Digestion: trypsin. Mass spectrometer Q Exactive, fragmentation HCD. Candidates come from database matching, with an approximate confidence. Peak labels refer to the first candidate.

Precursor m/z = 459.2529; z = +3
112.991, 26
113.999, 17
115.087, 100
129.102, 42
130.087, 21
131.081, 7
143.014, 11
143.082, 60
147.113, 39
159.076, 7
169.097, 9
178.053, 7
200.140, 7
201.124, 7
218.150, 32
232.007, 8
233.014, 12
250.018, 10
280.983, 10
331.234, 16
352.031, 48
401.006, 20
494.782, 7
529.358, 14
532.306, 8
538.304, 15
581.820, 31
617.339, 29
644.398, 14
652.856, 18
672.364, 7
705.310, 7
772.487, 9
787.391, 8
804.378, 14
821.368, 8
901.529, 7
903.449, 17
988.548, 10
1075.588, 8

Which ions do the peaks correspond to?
{"147.113": "y(1)", "218.150": "y(2)", "331.234": "y(3)", "644.398": "y(6)", "772.487": "y(7)", "901.529": "y(8)", "494.782": "y(9)++", "538.304": "y(10)++", "581.820": "y(11)++", "617.339": "y(12)++", "652.856": "y(13)++", "143.082": "b(2)", "129.102": "y(1)-H2O", "130.087": "y(1)-NH3", "200.140": "y(2)-H2O", "201.124": "y(2)-NH3", "115.087": "a(2)", "131.081": "internal AS-CO", "159.076": "internal AS"}

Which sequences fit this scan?
AAASSSEKDVVLAK
Match confidence: firm, 99%
Also possible: nothing close